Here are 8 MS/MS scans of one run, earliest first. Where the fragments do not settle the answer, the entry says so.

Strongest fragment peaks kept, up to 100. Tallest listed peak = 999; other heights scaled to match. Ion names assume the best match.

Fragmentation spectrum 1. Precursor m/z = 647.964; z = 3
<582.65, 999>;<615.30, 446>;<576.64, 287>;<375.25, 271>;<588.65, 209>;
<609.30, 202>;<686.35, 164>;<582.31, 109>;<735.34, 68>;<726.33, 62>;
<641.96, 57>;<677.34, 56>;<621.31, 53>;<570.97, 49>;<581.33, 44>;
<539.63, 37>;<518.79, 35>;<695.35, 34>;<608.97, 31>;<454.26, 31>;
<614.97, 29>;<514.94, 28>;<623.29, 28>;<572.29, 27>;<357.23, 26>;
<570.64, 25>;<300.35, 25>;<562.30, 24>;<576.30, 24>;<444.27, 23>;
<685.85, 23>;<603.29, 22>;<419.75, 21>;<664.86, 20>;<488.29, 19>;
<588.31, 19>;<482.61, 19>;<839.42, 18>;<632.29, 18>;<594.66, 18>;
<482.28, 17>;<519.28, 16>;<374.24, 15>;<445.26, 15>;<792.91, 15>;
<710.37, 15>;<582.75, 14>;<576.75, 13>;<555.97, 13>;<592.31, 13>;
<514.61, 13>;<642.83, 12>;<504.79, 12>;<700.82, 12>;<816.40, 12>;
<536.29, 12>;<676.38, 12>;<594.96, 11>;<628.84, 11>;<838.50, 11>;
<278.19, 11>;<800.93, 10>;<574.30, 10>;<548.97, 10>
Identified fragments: 278.19 y2; 375.25 y3; 676.38 b6; 838.50 b7; 419.75 b7²⁺; 632.29 b10²⁺; 700.82 b11²⁺; 444.27 y4-H3PO4; 581.33 y5-H3PO4; 710.37 y6-H3PO4; 839.42 y7-H3PO4; 454.26 b8-H3PO4²⁺; 518.79 b9-H3PO4²⁺; 623.29 b10-H2O²⁺; 735.34 b12-H3PO4²⁺; 615.30 precursor-H3PO4³⁺; 641.96 precursor-H2O³⁺
Proposed peptide: EGDVLR(+6.02)R(+6.02)S(+79.97)EEHS(+79.97)PPR(+6.02)
Estimated confidence: 99%
Other contenders: nothing close
Species: Homo sapiens; Order not fixed by the main ion series: E1-R6, S8-E10, P14-R15

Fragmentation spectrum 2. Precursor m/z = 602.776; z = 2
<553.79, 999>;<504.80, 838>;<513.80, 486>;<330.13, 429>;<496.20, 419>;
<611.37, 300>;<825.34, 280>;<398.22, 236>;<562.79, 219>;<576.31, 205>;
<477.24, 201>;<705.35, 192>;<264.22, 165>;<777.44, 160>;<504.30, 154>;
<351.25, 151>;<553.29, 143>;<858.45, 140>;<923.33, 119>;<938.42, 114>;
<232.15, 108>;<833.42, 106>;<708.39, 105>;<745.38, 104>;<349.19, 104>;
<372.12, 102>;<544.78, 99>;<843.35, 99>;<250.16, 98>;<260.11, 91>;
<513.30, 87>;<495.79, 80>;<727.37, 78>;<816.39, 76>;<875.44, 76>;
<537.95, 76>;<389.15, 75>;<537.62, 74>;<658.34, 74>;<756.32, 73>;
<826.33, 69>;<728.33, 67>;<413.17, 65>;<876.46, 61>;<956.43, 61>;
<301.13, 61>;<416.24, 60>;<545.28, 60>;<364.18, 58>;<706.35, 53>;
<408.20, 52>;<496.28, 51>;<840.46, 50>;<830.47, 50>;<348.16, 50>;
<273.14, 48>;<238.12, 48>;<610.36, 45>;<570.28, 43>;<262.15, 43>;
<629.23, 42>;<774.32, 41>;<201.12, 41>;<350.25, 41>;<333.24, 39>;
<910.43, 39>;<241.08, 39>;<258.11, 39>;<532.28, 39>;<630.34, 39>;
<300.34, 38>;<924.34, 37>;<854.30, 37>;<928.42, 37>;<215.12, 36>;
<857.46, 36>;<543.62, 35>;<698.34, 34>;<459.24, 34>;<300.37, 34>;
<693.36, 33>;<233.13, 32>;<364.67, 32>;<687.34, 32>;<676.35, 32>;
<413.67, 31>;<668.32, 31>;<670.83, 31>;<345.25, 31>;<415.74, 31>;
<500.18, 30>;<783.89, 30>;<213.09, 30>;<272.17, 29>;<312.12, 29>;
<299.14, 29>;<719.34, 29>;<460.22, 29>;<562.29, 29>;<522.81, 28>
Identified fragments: 264.22 y2; 351.25 y3; 611.37 y5; 330.13 b2; 854.30 b6; 333.24 y3-H2O; 777.44 y7-H3PO4; 232.15 b2-H3PO4; 312.12 b2-H2O; 496.20 b4-H3PO4; 756.32 b6-H3PO4; 843.35 b7-H3PO4; 923.33 b7-H2O; 956.43 b8-H3PO4; 553.79 precursor-H3PO4²⁺; 348.16 internal PYS
Proposed peptide: R(+6.02)S(+79.97)PS(+79.97)PYSLK(+4.03)
Estimated confidence: 99%
Other contenders: nothing close
Species: Homo sapiens; Order not fixed by the main ion series: R1-S2, P3-S4, P5-Y6, L8-K9

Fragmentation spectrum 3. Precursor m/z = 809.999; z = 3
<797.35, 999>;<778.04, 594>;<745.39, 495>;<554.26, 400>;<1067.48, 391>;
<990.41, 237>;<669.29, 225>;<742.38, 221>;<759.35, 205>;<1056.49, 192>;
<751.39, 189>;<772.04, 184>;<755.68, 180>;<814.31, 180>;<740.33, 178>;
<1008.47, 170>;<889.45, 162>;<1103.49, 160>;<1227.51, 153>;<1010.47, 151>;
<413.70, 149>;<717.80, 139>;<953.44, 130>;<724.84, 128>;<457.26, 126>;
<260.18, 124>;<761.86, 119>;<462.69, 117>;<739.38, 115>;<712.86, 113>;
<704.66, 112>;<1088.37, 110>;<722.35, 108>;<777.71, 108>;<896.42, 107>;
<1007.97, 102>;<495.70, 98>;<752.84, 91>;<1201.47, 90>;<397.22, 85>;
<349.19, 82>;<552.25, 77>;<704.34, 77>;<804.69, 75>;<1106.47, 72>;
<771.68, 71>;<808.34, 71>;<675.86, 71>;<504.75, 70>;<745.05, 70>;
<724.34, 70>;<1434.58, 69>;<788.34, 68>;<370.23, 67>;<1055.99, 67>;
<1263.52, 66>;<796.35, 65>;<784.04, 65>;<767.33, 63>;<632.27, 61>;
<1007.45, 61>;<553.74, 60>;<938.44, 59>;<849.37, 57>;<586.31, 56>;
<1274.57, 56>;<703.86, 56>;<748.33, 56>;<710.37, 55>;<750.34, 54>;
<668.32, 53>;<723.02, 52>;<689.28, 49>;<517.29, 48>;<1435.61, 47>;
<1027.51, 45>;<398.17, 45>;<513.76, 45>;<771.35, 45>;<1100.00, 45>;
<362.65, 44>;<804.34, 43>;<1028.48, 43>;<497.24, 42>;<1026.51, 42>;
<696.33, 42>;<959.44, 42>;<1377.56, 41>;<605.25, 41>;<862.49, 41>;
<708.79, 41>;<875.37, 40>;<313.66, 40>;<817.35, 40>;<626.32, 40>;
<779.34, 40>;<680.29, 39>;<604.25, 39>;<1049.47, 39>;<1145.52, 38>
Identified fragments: 497.24 y5; 554.26 y6; 669.29 y7; 740.33 y8; 797.35 y9; 896.42 y10; 953.44 y11; 1010.47 y12; 1067.48 y13; 1227.51 y14; 349.19 b3; 517.29 b5; 1088.37 b9; 1201.47 b10; 779.34 y9-H2O; 1049.47 y13-H2O; 605.25 y14-H2O²⁺; 586.31 b6-H3PO4; 875.37 b8-H3PO4; 990.41 b9-H3PO4; 495.70 b9-H3PO4²⁺; 1103.49 b10-H3PO4; 552.25 b10-H3PO4²⁺; 1263.52 b11-H3PO4; 632.27 b11-H3PO4²⁺; 1377.56 b13-H3PO4; 689.28 b13-H3PO4²⁺; 1434.58 b14-H3PO4; 717.80 b14-H3PO4²⁺; 767.33 b15-H3PO4²⁺
Proposed peptide: GR(+6.02)EPAS(+79.97)C(+57.02)EDLC(+57.02)GGGVGADGGGSDR(+6.02)
Estimated confidence: 99%
Other contenders: nothing close
Species: Homo sapiens; Order not fixed by the main ion series: G1-E3, P4-A5, S6-D9, G20-R24

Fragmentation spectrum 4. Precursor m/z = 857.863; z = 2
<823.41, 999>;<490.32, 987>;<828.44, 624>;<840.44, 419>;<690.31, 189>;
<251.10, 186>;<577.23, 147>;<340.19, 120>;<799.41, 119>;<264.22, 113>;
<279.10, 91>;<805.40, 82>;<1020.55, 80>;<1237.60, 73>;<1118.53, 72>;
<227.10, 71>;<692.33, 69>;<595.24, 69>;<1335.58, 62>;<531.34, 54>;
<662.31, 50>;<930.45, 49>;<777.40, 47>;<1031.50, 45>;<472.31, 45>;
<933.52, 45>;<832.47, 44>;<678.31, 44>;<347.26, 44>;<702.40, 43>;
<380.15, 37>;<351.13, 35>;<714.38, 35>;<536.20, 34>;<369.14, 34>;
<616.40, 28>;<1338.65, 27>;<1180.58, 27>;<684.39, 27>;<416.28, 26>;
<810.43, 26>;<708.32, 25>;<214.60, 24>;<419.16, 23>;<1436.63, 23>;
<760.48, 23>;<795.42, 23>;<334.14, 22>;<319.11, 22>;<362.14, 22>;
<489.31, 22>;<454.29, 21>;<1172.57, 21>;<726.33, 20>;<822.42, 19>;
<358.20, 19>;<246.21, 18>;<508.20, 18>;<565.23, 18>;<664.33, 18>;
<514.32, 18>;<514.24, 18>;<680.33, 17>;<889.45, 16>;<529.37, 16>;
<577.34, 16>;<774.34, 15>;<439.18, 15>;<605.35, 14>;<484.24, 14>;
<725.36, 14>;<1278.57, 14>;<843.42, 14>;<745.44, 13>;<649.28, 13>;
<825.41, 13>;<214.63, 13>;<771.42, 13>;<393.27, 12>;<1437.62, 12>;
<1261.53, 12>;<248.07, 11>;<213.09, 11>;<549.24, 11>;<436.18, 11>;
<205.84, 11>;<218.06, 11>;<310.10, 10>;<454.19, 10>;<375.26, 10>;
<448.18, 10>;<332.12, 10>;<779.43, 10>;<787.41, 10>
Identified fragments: 347.26 y3; 714.38 y6; 843.42 y7; 930.45 y8; 1031.50 y9; 1118.53 y10; 1278.57 y11; 1335.58 y12; 1436.63 y13; 279.10 b2; 380.15 b3; 416.28 y4-H3PO4; 529.37 y5-H3PO4; 616.40 y6-H3PO4; 745.44 y7-H3PO4; 825.41 y7-H2O; 832.47 y8-H3PO4; 933.52 y9-H3PO4; 1020.55 y10-H3PO4; 1180.58 y11-H3PO4; 1261.53 y11-NH3; 1237.60 y12-H3PO4; 1338.65 y13-H3PO4; 362.14 b3-H2O; 419.16 b4-H2O; 251.10 a2
Proposed peptide: DYTGC(+57.02)STSESLS(+79.97)PVK(+4.03)
Estimated confidence: 98%
Other contenders: nothing close
Species: Homo sapiens; Order not fixed by the main ion series: D1-Y2, S10-S12, P13-K15

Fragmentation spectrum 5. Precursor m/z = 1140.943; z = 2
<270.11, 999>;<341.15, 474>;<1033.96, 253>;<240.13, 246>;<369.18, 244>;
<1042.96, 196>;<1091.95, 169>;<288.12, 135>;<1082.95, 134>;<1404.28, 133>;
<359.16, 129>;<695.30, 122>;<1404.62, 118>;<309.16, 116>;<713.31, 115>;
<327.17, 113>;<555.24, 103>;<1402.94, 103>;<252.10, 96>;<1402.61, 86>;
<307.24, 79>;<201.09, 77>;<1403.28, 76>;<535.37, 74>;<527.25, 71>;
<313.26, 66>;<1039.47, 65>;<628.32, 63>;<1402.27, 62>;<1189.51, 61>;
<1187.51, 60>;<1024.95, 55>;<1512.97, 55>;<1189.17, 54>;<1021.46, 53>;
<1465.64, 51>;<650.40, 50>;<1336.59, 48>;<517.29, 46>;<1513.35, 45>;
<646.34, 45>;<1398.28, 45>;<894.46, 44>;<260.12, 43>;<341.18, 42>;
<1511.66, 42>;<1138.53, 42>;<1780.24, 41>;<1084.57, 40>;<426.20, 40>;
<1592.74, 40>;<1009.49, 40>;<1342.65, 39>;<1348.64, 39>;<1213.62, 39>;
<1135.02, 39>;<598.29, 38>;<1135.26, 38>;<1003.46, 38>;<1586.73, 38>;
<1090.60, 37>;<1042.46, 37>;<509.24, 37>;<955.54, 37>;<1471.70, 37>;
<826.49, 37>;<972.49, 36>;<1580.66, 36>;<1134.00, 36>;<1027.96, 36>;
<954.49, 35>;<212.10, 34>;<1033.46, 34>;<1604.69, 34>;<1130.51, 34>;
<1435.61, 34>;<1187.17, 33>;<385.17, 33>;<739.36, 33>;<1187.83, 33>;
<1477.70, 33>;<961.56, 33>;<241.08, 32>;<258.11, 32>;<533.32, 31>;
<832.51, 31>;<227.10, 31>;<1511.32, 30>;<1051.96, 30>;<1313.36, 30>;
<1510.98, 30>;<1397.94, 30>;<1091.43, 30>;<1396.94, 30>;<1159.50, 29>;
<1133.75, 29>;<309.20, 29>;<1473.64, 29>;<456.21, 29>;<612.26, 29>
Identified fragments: 309.20 y2; 535.37 y4; 650.40 y5; 894.46 y7; 1009.49 y8; 1138.53 y9; 1336.59 y11-H3PO4; 1465.64 y12-H3PO4; 1580.66 y13-H3PO4; 1091.95 precursor-H3PO4²⁺
Proposed peptide: K(+4.03)TSS(+79.97)DDES(+79.97)EEDEDDLLQR(+6.02)
Estimated confidence: 30%
Other contenders: K(+4.03)TS(+79.97)SDDES(+79.97)EEDEDDLLQR(+6.02), probability 15%; K(+4.03)T(+79.97)SSDDES(+79.97)EEDEDDLLQR(+6.02), probability 15%; another sequence or form, probability 40%
The peaks do not settle the modification site.

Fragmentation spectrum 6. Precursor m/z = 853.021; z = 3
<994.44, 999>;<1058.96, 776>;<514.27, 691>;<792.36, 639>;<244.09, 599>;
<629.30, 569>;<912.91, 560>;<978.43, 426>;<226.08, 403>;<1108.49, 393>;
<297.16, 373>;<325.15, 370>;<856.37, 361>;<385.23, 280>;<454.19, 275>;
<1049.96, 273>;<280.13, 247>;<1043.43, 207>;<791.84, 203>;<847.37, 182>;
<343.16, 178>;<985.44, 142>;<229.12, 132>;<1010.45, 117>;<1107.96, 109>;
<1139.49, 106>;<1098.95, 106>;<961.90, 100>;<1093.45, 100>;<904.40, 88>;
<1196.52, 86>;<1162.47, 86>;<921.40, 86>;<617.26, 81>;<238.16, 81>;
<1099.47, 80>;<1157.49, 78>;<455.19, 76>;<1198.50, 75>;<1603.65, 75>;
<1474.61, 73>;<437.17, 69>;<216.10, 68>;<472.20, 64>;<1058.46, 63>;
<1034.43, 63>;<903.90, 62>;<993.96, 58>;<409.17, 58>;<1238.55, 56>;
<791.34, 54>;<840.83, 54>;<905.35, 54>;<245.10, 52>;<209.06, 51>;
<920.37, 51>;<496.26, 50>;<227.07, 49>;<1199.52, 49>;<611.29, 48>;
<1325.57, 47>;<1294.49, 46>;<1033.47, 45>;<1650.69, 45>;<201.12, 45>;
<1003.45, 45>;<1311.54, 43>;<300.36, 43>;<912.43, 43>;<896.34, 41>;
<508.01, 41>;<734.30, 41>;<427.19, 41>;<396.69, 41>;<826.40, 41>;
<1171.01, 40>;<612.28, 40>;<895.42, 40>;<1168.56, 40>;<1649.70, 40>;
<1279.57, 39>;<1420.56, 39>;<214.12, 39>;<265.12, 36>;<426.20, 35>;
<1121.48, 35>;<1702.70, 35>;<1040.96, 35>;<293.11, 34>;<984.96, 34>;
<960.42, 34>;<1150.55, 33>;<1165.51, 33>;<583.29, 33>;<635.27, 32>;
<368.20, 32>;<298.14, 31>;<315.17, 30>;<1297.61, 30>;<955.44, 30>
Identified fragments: 238.16 y2; 385.23 y3; 514.27 y4; 629.30 y5; 792.36 y6; 396.69 y6²⁺; 921.40 y7; 978.43 y8; 1093.45 y9; 840.83 y13²⁺; 905.35 y14²⁺; 961.90 y15²⁺; 1043.43 y16²⁺; 1157.49 y18²⁺; 244.09 b2; 343.16 b3; 472.20 b4; 635.27 b5; 1168.56 b9; 1297.61 b10; 368.20 y3-NH3; 496.26 y4-H2O; 611.29 y5-H2O; 960.42 y8-H2O; 1162.47 y10-H3PO4; 1420.56 y12-H3PO4; 791.84 y13-H3PO4²⁺; 856.37 y14-H3PO4²⁺; 896.34 y14-H2O²⁺; 912.91 y15-H3PO4²⁺; 994.44 y16-H3PO4²⁺; 1034.43 y16-H2O²⁺; 1058.96 y17-H3PO4²⁺; 1098.95 y17-H2O²⁺; 1108.49 y18-H3PO4²⁺; 226.08 b2-H2O; 227.07 b2-NH3; 325.15 b3-H2O; 454.19 b4-H2O; 617.26 b5-H2O; 1150.55 b9-H2O; 216.10 a2; 315.17 a3; 201.12 internal VE-CO; 214.12 internal NV; 229.12 internal VE; 265.12 internal EY-CO; 293.11 internal EY
Proposed peptide: ENVEYIER(+6.02)EES(+79.97)DGEYDEFGR(+6.02)
Estimated confidence: 99%
Other contenders: nothing close
Species: Homo sapiens; Order not fixed by the main ion series: E1-N2, R8-E9, G19-R20

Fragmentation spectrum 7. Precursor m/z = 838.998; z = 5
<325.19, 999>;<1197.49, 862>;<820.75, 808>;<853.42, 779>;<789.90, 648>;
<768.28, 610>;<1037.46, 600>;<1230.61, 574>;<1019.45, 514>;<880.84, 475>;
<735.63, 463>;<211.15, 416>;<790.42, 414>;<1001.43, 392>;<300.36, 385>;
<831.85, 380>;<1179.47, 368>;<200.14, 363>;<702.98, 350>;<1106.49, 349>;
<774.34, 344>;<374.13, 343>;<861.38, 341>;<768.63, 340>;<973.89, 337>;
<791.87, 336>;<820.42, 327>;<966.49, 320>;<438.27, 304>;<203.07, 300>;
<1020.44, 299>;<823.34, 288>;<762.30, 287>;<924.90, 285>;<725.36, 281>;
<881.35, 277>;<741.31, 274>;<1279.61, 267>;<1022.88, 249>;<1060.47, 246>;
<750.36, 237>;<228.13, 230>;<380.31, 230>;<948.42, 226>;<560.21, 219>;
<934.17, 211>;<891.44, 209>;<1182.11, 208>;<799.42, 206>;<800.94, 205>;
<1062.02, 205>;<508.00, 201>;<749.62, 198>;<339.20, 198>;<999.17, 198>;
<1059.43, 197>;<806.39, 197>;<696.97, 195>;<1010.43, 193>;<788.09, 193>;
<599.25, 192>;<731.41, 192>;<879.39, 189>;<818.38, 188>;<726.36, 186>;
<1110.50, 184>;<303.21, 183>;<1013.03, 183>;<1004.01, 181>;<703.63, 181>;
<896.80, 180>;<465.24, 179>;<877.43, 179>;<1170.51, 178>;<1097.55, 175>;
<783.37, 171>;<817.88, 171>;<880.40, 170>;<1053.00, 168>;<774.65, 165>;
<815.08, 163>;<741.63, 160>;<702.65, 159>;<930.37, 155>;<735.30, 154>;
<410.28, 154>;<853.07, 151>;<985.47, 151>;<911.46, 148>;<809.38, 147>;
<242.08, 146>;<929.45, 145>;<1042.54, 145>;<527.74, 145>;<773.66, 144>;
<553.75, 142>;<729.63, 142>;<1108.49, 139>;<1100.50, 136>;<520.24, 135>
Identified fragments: 380.31 y3; 1053.00 y17²⁺; 853.07 y21³⁺; 966.49 y24³⁺; 879.39 b8; 1037.46 b10; 1197.49 b11; 599.25 b11²⁺; 817.88 b15²⁺; 948.42 b26³⁺; 1004.01 y17-H3PO4²⁺; 861.38 b8-H2O; 1019.45 b10-H2O; 1179.47 b11-H2O; 818.38 b15²⁺ M+1
Proposed peptide: EGPTDHLESAC(+57.02)PLNLPLQNNHTAADM(+15.99)YLS(+79.97)PVR(+6.02)S(+79.97)PK(+4.03)K(+4.03)
Estimated confidence: 50%
Other contenders: EGPTDHLESAC(+57.02)PLNLPLQNNHT(+79.97)AADM(+15.99)YLS(+79.97)PVR(+6.02)SPK(+4.03)K(+4.03), probability 10%; EGPTDHLESAC(+57.02)PLNLPLQNNHT(+79.97)AADM(+15.99)YLSPVR(+6.02)S(+79.97)PK(+4.03)K(+4.03), probability 5%; EGPTDHLESAC(+57.02)PLNLPLQNNHTAADM(+15.99)Y(+79.97)LSPVR(+6.02)S(+79.97)PK(+4.03)K(+4.03), probability 5%; another sequence or form, probability 30%
The peaks do not settle the modification site.

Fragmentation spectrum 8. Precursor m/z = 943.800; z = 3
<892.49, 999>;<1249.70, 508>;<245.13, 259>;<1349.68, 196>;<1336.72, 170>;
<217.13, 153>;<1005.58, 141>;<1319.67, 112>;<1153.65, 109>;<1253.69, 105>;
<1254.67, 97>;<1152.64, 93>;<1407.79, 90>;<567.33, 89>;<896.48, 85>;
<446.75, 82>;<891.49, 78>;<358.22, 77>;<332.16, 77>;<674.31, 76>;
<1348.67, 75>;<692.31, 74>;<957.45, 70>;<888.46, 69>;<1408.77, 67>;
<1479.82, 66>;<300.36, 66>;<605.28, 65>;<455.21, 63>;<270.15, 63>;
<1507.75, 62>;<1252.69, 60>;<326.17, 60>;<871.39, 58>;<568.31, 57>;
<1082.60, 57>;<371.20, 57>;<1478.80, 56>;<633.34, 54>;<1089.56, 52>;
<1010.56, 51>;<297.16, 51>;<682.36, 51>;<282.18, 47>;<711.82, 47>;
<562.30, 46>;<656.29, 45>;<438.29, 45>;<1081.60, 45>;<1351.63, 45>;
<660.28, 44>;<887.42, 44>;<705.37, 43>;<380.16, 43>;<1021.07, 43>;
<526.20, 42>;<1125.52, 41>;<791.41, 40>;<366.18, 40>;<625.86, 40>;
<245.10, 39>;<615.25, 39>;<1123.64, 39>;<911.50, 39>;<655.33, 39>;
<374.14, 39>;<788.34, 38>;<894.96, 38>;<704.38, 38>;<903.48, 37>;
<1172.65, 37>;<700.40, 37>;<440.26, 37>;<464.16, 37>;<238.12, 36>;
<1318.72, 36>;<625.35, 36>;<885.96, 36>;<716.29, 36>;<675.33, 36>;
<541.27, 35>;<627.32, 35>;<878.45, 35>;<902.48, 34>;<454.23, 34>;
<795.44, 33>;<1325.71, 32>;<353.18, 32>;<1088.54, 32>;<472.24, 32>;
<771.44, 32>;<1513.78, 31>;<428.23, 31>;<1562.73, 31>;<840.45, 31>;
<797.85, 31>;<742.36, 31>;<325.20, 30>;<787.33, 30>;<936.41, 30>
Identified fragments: 325.20 y3; 438.29 y4; 567.33 y5; 682.36 y6; 795.44 y7; 892.49 y8; 446.75 y8²⁺; 1005.58 y9; 1152.64 y10; 1249.70 y11; 625.35 y11²⁺; 1336.72 y12; 1407.79 y13; 704.38 y13²⁺; 1478.80 y14; 605.28 b6; 692.31 b7; 568.31 y10-NH3²⁺; 1318.72 y12-H2O; 270.15 b3-H2O; 371.20 b4-H2O; 472.24 b5-H2O; 674.31 b7-H2O; 957.45 b10-H3PO4; 217.13 internal PF-CO; 245.13 internal PF; 297.16 internal PAQ; 326.17 internal PLD; 332.16 internal SPF; 358.22 internal PFI; 455.21 internal PLDE; 464.16 internal S(+79.97)PAQ; 655.33 internal PLDELS; 660.28 internal PVS(+79.97)PAQ; 1479.82 y14 M+1
Proposed peptide: VSTTTDSPVS(+79.97)PAQAASPFIPLDELSSK(+4.03)
Estimated confidence: 95%
Other contenders: nothing close
Species: Homo sapiens; Order not fixed by the main ion series: V1-D6, P8-Q13, S25-K27

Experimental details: The sample analysed here came from Homo sapiens. The study asks why CD22BBz CAR T-cells respond poorly to antigen-low leukemia, using SILAC phosphoproteomics. CD22BBz CAR Jurkat cells were co-incubated for 15 minutes with NALM6 cells expressing wild-type or low CD22. Heavy and light CAR-Jurkat cells were mixed per replicate, with label-flip in two of four replicates. Conditions of this sample: strain: Jurkat (CD22BBz CAR clone) co-incubated with NALM6; material: cells; time: 15 min co-incubation; extract: phosphopeptides (TiO2 and Fe-NTA enrichment); fraction: high pH fraction 6. Digestion protease: trypsin. The measurements used Q Exactive HF-X as the mass spectrometer and HCD for fragmentation.